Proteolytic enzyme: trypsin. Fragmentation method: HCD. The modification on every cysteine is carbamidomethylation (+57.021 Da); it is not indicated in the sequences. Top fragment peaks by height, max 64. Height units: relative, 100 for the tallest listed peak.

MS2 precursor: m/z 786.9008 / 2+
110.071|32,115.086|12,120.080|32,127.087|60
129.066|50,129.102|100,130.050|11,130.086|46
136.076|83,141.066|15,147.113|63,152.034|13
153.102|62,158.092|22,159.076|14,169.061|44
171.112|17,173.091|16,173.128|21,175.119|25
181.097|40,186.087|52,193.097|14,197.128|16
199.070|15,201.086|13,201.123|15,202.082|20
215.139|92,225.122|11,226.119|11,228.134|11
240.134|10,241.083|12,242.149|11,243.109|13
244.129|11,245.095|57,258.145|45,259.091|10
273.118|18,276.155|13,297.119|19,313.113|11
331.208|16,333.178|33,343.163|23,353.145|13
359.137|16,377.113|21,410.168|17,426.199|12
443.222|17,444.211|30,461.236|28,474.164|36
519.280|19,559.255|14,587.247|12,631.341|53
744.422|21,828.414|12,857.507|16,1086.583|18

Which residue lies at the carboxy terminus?
Residue: lysine (K).

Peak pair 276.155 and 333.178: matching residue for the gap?
The gap is 57.023, which matches glycine (G), residue mass 57.021.

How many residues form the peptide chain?
14 residues long.

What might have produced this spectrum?
EIPM(ox)NDLIGLQGEK, 0.99

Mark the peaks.
| m/z | ion |
|---|---|
| 129.10 | y1-H2O+ |
| 130.09 | y1-NH3+ |
| 147.11 | y1+ |
| 215.14 | a2+ |
| 225.12 | b2-H2O+ |
| 258.15 | y2-H2O+ |
| 276.16 | y2+ |
| 333.18 | y3+ |
| 343.16 | int NDL |
| 359.14 | int PM(ox)N |
| 377.11 | int M(ox)ND |
| 443.22 | y4-H2O+ |
| 444.21 | y4-NH3+ |
| 461.24 | y4+ |
| 474.16 | int PM(ox)ND |
| 587.25 | int PM(ox)NDL |
| 631.34 | y6+ |
| 744.42 | y7+ |
| 857.51 | y8+ |
| 1086.58 | y10+ |

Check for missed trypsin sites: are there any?
No site was missed.

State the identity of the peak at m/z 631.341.
That's y6+ at m/z 631.341, in other words the last 6 residues (GLQGEK), charge 1+.

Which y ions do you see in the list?
y1, y2, y3, y4, y6, y7, y8 and y10.